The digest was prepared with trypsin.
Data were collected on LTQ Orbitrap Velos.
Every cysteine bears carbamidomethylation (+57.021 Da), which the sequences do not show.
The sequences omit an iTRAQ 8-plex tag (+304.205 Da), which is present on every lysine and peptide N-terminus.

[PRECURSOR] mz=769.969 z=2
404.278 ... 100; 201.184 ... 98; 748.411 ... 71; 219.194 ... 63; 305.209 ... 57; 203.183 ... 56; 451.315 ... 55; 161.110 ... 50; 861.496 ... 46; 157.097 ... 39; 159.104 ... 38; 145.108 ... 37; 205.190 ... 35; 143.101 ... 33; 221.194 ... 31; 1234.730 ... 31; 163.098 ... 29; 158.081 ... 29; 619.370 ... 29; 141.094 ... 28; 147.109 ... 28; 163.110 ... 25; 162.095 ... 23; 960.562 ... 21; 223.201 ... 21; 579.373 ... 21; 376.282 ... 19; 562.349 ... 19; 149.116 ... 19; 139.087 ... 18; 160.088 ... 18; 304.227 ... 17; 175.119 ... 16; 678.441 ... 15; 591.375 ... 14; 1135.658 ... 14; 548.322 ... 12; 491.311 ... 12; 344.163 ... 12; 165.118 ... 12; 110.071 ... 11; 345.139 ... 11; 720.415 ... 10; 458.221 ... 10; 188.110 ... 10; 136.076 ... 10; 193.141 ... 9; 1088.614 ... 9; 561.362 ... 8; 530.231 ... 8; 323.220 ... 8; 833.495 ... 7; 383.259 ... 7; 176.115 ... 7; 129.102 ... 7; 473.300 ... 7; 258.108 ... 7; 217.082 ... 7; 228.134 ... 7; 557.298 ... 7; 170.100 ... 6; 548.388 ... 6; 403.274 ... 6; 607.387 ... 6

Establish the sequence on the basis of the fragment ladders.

From precursor m/z 769.969 and charge 2+, the neutral mass comes to 1537.923 Da.

y fragments, read from the C-terminus, starting with one water and one proton (19.018):
y1 451.315: +432.297 = K(+304.21)
y2 579.373: +128.058 = Q
y3 678.441: +99.068 = V
y? 1135.658: +457.217 = an unresolved gap
End of the y ladder to MH+: 403.27 = V with the terminal +304.21

b series, read from the N-terminus, starting from a proton (1.007):
b1 404.278: +403.271 = V with the terminal +304.21
b2 491.311: +87.033 = S
b? 619.370: +128.059 = a mass that would fit Q, or A + G
b? 748.411: +129.041 = E
b? 861.496: +113.085 = L/I
b? 960.562: +99.066 = V
b? 1088.614: +128.052 = Q
Final b -> MH+ less water: 432.31 = K(+304.21)

The steps fix VS[128.059 Da]ELVQK, where a mass stands for residues that they leave open. Any L could be I.

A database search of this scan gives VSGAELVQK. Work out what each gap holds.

128.059 = GA (calculated 128.059)
The peptide's calculated mass is 1537.929 Da.

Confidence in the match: very high
Fragment ions: 258.108 = internal-GAE; 305.209 = tag ion; 345.139 = internal-SGAE; 376.282 = a1+; 404.278 = b1+; 451.315 = y1+; 473.300 = b2-H2O+; 491.311 = b2+; 561.362 = y2-H2O+; 562.349 = y2-NH3+; 579.373 = y2+; 591.375 = a4+; 619.370 = b4+; 678.441 = y3+; 720.415 = a5+; 748.411 = b5+; 833.495 = a6+; 861.496 = b6+; 960.562 = b7+; 1088.614 = b8+; 1135.658 = y8+